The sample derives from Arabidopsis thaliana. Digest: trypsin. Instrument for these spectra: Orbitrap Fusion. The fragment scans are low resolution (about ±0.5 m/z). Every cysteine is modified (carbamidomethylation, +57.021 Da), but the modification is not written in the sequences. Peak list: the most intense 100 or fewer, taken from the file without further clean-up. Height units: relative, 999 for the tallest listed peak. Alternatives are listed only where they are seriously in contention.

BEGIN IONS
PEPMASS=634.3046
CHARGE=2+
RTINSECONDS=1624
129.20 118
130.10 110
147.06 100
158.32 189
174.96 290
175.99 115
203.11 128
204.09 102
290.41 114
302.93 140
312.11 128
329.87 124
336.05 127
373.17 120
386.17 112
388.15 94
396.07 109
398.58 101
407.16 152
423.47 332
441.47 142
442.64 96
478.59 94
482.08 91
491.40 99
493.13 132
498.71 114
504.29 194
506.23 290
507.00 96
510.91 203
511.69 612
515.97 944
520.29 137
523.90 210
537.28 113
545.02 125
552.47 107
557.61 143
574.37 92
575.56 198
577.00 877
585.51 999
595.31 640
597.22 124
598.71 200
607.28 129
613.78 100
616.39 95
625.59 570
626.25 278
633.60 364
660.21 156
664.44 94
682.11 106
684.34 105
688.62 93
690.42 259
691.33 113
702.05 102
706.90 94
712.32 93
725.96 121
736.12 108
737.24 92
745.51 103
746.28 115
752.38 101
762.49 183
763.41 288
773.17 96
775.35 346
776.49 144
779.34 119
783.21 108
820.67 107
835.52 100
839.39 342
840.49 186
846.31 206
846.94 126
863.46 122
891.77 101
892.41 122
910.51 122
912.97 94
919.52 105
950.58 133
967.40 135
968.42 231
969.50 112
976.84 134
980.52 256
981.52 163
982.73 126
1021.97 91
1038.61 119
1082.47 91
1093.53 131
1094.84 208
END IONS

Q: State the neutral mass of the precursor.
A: Neutral mass = 2 × (m/z − 1.00728) = 1266.595 Da.

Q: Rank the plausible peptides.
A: RFSDASVQSDR (high, 95%)

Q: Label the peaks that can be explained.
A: 174.96 (y1); 373.17 (b3-H2O); 506.23 (b4); 577.00 (b5); 625.59 (precursor-H2O^2+); 746.28 (b7-NH3); 762.49 (y7); 763.41 (b7)